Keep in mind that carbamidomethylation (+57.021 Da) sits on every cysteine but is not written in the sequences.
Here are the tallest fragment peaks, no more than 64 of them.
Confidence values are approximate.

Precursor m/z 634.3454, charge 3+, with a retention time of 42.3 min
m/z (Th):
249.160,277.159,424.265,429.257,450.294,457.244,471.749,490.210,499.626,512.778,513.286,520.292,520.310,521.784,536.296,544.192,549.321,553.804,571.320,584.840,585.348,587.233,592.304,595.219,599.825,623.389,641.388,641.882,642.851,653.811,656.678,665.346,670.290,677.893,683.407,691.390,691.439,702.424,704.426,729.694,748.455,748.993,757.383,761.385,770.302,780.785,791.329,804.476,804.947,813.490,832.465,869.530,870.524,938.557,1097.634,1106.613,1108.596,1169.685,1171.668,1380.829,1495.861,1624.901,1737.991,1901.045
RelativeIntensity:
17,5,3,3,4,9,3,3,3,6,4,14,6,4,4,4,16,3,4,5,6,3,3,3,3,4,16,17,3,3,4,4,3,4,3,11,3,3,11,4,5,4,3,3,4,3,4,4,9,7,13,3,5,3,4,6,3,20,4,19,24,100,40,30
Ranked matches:
1. YLEDVIAHKQAIPFTR	0.99
Modified residues: none | Molecular formula: C88H137N23O24 | Precursor error: -3.3 ppm | Bonds covered: 10 of 15 | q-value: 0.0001 | Observed mass: 1900.014 Da | Residues whose order the peaks leave open: H8-K9, A11-I12, P13-R16
Fragment assignments:
a2: 249.160
b2: 277.159
internal-AIPF: 429.257
y4: 520.292
y9^2+: 549.321
y10^2+: 584.840
y11^2+: 641.388
b12^2+: 691.390
y6: 704.426
b14-17^2+: 804.947
y7: 832.465
y9: 1097.634
y12: 1380.829
y13: 1495.861
y14: 1624.901
y15: 1737.991
p: 1901.045

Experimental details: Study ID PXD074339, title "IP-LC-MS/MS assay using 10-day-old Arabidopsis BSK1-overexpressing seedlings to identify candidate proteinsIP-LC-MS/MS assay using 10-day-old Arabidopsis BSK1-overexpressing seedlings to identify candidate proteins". The biological source of the sample is Arabidopsis thaliana. Sample details: material: seedlings; time: 10 days; extract: anti-GFP immunoprecipitation. The protein sample was treated with trypsin for digestion. MS2 spectra: CID, acquired on timsTOF Pro.